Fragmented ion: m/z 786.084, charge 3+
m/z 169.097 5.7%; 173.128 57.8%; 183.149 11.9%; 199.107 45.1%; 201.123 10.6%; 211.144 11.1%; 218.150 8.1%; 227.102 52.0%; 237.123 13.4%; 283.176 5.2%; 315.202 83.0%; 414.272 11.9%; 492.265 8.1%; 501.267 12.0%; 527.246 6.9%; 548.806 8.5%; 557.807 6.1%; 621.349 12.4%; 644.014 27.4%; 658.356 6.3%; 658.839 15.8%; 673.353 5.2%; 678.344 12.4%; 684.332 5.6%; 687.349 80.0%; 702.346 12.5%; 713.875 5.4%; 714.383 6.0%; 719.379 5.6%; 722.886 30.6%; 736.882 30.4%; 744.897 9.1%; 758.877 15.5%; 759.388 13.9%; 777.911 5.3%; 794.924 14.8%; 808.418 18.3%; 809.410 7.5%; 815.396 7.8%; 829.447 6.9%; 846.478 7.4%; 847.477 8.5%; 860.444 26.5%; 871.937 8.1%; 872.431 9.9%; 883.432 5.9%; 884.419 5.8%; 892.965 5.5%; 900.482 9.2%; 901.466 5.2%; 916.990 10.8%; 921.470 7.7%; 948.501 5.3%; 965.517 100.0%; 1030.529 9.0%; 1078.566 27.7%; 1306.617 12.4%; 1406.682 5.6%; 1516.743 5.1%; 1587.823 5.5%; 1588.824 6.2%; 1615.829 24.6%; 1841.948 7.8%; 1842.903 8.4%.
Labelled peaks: a2 173.128; b2 201.123; y2 218.150; y3 315.202; y4 414.272; y18^3 719.379; y13^2 794.924; y14^2 860.444; y15^2 916.990; y16^2 965.517; y18^2 1078.566
What it could be:
- SLPEPLMTYELHRDFIVPAK, probability 90%
Modifications: none; Elemental formula: C109H170N26O30S; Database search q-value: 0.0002; Source protein: Rho GTPase-activating protein 10 (Arhgap10, Q6Y5D8); Order not fixed by the main ion series: S1-L2, P3-E4, T8-I16, A19-K20

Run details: The sample comes from Mus musculus. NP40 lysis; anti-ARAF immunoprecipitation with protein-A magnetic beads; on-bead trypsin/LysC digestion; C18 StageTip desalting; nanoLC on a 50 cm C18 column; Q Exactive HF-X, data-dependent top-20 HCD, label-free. Enzyme used for proteolysis: trypsin. Acquisition: HCD on Q Exactive HF-X.